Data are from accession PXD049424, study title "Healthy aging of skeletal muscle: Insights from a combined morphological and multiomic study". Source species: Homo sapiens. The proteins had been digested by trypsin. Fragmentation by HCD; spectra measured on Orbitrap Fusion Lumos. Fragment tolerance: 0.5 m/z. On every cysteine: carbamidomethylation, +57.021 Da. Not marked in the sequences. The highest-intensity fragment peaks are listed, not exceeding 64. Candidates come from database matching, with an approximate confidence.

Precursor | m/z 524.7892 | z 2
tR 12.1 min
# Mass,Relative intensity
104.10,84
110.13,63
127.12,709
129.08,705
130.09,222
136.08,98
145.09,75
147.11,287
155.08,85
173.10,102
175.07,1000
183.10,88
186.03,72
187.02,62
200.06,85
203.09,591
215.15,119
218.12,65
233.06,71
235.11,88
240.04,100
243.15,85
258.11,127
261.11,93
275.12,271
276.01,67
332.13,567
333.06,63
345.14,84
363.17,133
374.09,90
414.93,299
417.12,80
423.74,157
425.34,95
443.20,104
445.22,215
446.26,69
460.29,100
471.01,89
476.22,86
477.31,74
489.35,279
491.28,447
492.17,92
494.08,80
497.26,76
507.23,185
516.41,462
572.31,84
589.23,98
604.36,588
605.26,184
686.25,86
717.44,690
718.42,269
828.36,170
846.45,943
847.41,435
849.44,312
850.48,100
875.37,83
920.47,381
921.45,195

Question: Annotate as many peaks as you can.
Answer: 147.11 is y1 +K, 275.12 is y2 +K, 491.28 is y4 +SE, 604.36 is y5 +I, 717.44 is y6 +I, 846.45 is y7 +E, 423.74 is y7++, 489.35 is y8++ +M, 203.09 is b2 +AM, 332.13 is b3 +E, 445.22 is b4 +I, 129.08 is y1-H2O, 186.03 is b2-NH3, 175.07 is a2, 104.10 is immonium M, 446.26 is b4 isotope, 492.17 is y4 isotope, 605.26 is y5 isotope, 718.42 is y6 isotope, 847.41 is y7 isotope

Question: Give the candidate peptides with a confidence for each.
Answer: AMEIISEKK (0.99)

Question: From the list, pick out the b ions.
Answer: b2, b3 and b4.

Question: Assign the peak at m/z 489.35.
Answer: Peak m/z 489.35 -> y8++: the last 8 residues (MEIISEKK), charge 2+.

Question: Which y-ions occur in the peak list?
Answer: y1, y2, y4, y5, y6, y7 and y8.